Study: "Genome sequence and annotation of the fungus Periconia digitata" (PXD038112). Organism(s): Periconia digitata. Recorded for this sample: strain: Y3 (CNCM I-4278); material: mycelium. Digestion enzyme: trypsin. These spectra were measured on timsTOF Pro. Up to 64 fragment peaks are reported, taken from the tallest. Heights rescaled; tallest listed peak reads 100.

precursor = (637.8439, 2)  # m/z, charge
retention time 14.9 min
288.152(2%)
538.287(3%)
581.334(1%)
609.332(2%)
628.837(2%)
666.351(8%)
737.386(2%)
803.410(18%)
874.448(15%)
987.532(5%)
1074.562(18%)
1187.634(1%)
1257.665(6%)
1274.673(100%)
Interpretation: SLSLAHQTYVR, probability 0.99
Modifications: none; Theoretical neutral mass: 1273.6779 Da; Mass error: -3.6 ppm; Neutral mass: 1273.673 Da; Order not fixed by the main ion series: T8-R11
Fragment ions:
* 666.351 = y_5
* 803.410 = y_6 +H
* 874.448 = y_7 +A
* 987.532 = y_8 +L
* 1074.562 = y_9 +S
* 1187.634 = y_10 +L
* 288.152 = b_3 +SLS
* 609.332 = b_6 +LAH
* 737.386 = b_7 +Q
* 581.334 = a_6
* 628.837 = precursor-H2O++
* 1274.673 = precursor